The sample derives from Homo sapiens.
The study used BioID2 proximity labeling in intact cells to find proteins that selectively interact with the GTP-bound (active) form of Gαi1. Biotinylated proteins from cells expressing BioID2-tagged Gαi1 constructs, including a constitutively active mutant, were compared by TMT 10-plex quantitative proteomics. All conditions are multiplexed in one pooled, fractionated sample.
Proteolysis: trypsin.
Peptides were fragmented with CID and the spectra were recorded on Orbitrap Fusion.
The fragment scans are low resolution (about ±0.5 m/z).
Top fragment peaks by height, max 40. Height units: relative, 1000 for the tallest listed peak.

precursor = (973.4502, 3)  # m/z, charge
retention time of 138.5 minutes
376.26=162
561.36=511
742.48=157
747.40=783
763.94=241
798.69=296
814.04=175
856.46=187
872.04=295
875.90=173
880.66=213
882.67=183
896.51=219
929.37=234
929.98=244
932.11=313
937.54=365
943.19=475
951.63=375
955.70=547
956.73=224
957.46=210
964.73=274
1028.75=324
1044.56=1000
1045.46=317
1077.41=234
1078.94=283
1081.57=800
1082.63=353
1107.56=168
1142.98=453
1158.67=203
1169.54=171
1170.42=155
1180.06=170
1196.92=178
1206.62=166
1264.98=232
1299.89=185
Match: [TMT6plex]-TEDVM[Oxidation]FISDNESFNPSLWEEQR (good, 90%)
Elemental formula: C124[13C]4H189N30[15N]O45S
Calculated monoisotopic mass: 2917.3279 Da
Bond coverage: 7 of 21
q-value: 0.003
Organism: Homo sapiens
Assigned peaks: 561.36 (y4), 747.40 (y5), 763.94 (b11++), 798.69 (b12-H2O++), 872.04 (b13-H2O++), 875.90 (y14++), 1044.56 (y8), 1045.46 (y8 13C), 1081.57 (b7), 1082.63 (b7 13C), 1158.67 (y9), 1299.89 (b20-H2O++)